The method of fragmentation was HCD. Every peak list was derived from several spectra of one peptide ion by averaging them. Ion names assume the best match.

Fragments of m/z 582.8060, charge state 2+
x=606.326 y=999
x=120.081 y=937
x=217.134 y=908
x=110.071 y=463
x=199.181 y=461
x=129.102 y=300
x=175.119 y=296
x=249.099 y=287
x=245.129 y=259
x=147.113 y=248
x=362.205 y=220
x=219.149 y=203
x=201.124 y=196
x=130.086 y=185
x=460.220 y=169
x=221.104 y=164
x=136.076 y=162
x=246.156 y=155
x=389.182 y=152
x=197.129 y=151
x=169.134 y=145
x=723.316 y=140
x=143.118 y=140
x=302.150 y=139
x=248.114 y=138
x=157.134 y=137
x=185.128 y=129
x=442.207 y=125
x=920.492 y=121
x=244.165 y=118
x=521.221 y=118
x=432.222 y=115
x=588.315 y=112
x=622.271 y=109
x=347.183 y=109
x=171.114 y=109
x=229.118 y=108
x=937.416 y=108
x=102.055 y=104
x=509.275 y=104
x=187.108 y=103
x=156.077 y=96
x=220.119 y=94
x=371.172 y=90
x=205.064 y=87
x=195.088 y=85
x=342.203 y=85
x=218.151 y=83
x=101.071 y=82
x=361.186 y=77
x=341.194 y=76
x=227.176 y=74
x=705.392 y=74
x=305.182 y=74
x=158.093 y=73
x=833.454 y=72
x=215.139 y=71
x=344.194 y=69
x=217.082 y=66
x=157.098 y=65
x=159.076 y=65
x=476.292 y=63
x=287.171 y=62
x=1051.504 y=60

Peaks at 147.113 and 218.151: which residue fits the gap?
The gap equals 71.038 and corresponds to alanine (A), which has a residue mass of 71.037.

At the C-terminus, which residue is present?
It is lysine (K).

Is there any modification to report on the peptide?
No reportable modification.

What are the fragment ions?
606.326 y6, 120.081 imm. F, 217.134 a2, 129.102 y1-H2O, 245.129 b2, 147.113 y1, 362.205 y4, 201.124 y2-NH3, 130.086 y1-NH3, 460.220 b5, 389.182 b4, 197.129 int(VP), 169.134 int(VP-CO), 143.118 int(AV-CO), 302.150 int(PFG), 442.207 b5-H2O, 920.492 y10, 432.222 a5, 588.315 y6-H2O, 171.114 int(AV), 509.275 y5, 371.172 b4-H2O, 218.151 y2, 361.186 a4, 705.392 y7, 305.182 y3, 833.454 y9, 344.194 y4-H2O, 159.076 int(SA), 287.171 y3-H2O

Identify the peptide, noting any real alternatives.
PFSGAVPFGSAK, 99%

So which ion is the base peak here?
It is y6 at m/z 606.326: the last 6 residues (PFGSAK), charge 1+.